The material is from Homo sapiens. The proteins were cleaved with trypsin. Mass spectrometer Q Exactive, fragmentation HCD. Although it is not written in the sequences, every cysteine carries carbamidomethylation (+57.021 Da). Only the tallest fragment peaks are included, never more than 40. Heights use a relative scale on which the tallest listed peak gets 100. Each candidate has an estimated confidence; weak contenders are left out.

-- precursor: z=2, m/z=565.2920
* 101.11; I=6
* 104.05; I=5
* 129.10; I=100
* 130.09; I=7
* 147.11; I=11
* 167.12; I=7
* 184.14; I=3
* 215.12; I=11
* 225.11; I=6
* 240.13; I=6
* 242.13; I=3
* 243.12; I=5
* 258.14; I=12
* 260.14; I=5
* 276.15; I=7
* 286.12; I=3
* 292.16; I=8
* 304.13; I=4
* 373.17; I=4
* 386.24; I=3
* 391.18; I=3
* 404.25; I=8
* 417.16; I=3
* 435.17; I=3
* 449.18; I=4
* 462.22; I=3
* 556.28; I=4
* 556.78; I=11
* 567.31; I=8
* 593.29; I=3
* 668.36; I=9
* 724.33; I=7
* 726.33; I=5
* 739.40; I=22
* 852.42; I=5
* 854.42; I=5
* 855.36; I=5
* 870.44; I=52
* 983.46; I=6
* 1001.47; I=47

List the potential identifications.
KMMATYKEK (0.99)

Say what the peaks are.
a1+ at 101.11, imm M at 104.05, y1-H2O+ at 129.10, y1-NH3+ at 130.09, y1+ at 147.11, b2-H2O+ at 242.13, b2-NH3+ at 243.12, y2-H2O+ at 258.14, b2+ at 260.14, y2+ at 276.15, MAT-H2O internal at 286.12, YK internal at 292.16, MAT internal at 304.13, b3-H2O+ at 373.17, y3-H2O+ at 386.24, b3+ at 391.18, y3+ at 404.25, MMAT internal at 435.17, b4+ at 462.22, precursor-H2O++ at 556.28, precursor-NH3++ at 556.78, y4+ at 567.31, y5+ at 668.36, b6+ at 726.33, y6+ at 739.40, y7-H2O+ at 852.42, b7+ at 854.42, y7+ at 870.44, b8+ at 983.46, y8+ at 1001.47